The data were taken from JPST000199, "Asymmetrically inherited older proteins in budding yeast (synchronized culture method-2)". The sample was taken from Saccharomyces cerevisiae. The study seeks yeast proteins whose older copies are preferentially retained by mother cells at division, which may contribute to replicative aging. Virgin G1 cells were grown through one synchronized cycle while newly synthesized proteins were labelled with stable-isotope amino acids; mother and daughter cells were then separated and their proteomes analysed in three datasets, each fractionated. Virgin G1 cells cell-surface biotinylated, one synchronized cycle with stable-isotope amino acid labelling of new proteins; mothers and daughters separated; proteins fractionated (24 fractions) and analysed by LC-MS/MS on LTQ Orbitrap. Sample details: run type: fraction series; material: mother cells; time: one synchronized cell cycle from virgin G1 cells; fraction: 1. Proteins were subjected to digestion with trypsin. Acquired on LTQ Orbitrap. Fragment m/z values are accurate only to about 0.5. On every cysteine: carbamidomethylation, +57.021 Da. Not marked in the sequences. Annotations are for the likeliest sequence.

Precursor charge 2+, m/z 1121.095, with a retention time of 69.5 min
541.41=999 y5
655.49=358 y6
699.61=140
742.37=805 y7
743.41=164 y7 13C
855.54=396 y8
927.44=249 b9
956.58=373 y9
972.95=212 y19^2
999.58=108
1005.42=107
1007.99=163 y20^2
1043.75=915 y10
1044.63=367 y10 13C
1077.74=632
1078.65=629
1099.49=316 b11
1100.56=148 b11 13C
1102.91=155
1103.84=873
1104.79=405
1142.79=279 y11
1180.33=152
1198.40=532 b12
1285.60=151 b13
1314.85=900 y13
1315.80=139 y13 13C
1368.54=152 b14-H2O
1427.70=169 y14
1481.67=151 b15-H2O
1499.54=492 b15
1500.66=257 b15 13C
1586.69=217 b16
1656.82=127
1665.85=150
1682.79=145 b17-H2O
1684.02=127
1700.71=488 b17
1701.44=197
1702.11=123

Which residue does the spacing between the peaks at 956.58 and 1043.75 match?
Peak-to-peak difference 87.17; matches serine (S), residue mass 87.03.

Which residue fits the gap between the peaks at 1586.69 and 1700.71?
Gap 114.02: asparagine (N), residue mass 114.04.

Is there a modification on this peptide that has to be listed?
No modification to report.

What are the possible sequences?
ILAGESDQLGDVSTLSNPGIVR
Assignment confidence: high, 99%

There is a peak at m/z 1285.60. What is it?
Assignment for m/z 1285.60: b13, i.e. the first 13 residues (ILAGESDQLGDVS), charge 1+.

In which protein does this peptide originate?
Acetyl-coenzyme A synthetase 1 (ACS1, Q01574), residues 684 to 705.